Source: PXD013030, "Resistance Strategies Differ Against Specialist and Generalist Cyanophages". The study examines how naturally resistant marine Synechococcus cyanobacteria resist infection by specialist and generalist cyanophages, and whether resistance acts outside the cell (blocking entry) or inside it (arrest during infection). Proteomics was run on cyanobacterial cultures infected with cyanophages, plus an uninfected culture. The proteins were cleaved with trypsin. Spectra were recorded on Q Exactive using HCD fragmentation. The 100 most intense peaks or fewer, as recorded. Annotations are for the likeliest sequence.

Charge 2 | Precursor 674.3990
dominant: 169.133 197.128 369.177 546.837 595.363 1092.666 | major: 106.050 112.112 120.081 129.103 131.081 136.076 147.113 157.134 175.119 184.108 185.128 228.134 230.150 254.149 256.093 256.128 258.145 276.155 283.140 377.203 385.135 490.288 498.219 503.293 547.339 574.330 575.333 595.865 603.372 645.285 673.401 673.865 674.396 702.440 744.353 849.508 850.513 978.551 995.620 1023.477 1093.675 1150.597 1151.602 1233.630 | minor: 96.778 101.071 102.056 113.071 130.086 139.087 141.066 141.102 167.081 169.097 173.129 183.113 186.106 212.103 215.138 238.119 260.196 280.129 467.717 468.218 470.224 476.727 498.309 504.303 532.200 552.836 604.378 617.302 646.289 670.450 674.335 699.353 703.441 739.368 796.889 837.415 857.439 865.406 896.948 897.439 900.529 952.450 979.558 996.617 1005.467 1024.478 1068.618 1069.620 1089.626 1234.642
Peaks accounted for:
* 1092.666 = y10
* 546.837 = y10²⁺
* 595.363 = y11²⁺
* 1093.675 = y10 M+1
* 547.339 = y10²⁺ M+1
* 228.134 = a2
* 595.865 = y11²⁺ M+1
* 995.620 = y9
* 674.396 = prec²⁺
* 147.113 = y1
* 131.081 = a1
* 129.103 = y1-H2O
* 256.128 = b2
* 670.450 = y6
* 130.086 = y1-NH3
* 498.309 = y9²⁺
* 996.617 = y9 M+1
* 260.196 = y2
* 238.119 = b2-H2O
Hits:
  [Carbamidomethyl]-TPPPDLPSLLLK	75%
  something else	25%